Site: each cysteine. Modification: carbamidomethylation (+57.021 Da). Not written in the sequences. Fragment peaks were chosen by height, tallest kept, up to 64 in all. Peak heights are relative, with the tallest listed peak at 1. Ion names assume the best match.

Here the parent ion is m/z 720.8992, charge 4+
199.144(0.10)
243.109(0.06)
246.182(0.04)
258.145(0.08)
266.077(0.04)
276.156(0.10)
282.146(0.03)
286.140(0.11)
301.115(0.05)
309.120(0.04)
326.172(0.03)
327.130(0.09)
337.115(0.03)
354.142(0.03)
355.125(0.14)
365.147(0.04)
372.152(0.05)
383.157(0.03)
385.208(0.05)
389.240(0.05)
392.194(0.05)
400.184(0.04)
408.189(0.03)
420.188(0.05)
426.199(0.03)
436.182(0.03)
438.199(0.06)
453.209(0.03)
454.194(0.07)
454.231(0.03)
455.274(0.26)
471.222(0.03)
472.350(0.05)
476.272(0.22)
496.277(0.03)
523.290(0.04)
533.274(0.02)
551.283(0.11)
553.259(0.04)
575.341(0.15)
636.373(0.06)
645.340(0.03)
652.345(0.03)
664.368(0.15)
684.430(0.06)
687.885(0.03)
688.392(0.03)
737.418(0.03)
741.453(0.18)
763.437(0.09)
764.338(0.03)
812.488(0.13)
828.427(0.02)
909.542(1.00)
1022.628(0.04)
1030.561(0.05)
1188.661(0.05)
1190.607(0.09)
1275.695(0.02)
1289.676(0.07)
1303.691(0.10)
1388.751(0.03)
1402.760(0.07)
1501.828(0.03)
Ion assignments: 246.182 y2, 472.350 y4, 684.430 y6, 741.453 y7, 812.488 y8, 909.542 y9, 455.274 y9^2+, 1022.628 y10, 243.109 internal ANG, 286.140 internal GEV, 301.115 internal NGE, 326.172 internal PDL, 372.152 internal ANGE, 385.208 internal GEVV, 400.184 internal NGEV, 438.199 internal PAGPD, 551.283 internal PAGPDL
Peptide call: GGFEVSIEKANGEVVVDKIPAGPDLIVK 0.90
Calculated monoisotopic mass: 2879.5644 Da
Precursor error: +1.1 ppm
Protein match: Cytochrome f (petA, P23577)
Taxon: Chlamydomonas reinhardtii
Observed mass: 2879.568 Da

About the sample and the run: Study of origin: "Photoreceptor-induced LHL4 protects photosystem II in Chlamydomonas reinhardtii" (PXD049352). The origin of the sample is Chlamydomonas reinhardtii. The digestion used trypsin. The peptides were measured on Orbitrap Exploris 480.